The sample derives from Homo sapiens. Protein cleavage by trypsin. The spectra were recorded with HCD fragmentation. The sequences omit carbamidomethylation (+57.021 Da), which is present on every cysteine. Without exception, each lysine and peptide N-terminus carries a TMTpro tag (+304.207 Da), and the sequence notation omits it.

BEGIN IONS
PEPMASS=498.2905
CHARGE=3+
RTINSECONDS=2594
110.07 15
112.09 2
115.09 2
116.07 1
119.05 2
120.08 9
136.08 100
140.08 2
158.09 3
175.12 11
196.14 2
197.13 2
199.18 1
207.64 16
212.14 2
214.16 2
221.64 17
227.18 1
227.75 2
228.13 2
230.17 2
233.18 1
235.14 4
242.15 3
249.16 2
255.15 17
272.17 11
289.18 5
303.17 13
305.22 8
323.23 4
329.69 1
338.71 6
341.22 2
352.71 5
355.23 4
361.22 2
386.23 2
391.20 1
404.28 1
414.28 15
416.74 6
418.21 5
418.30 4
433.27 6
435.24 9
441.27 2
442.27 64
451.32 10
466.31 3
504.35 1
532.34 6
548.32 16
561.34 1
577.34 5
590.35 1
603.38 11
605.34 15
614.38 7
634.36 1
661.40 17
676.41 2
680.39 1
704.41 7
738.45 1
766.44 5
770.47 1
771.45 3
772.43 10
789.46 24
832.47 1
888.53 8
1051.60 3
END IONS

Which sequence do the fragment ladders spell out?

At charge 3+, a precursor m/z of 498.2905 gives a neutral mass of 1491.850 Da.

Here is the y series, read from the C-terminus and starting from water plus a proton (19.018):
y1 175.12: +156.10 = R
y2 272.17: +97.05 = P
y3 435.24: +163.07 = Y
y4 548.32: +113.08 = L/I
y5 661.40: +113.08 = L/I
y6 789.46: +128.06 = Q
y7 888.53: +99.07 = V
y8 1051.60: +163.07 = Y
Taking the last y ion from MH+ leaves 441.26 = H with the terminal +304.21

b-ion series, N-terminus onward, starting at 1.007 (a proton):
b1 442.27: +441.26 = H with the terminal +304.21
b2 605.34: +163.07 = Y
b3 704.41: +99.07 = V
b4 832.47: +128.06 = Q

The peptide HYVQLLYPR is the match, with a theoretical mass of 1491.852 Da. Note that the steps do not separate L from I.

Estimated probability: 99%
Peak labels: 175.12 -> y1 +R, 272.17 -> y2 +P, 435.24 -> y3 +Y, 548.32 -> y4 +L, 661.40 -> y5 +L, 789.46 -> y6 +Q, 888.53 -> y7 +V, 1051.60 -> y8 +Y, 442.27 -> b1 +H, 221.64 -> b1++, 605.34 -> b2 +Y, 303.17 -> b2++, 704.41 -> b3 +V, 352.71 -> b3++, 832.47 -> b4 +Q, 416.74 -> b4++, 158.09 -> y1-NH3, 255.15 -> y2-NH3, 418.21 -> y3-NH3, 772.43 -> y6-NH3, 414.28 -> a1, 577.34 -> a2, 676.41 -> a3, 199.18 -> int. LL-CO, 214.16 -> int. QL-CO, 227.18 -> int. LL, 228.13 -> int. VQ, 242.15 -> int. QL, 341.22 -> int. VQL, 355.23 -> int. QLL, 391.20 -> int. YVQ, 110.07 -> H immonium, 112.09 -> R-NH3 immonium, 136.08 -> Y immonium, 305.22 -> intact tag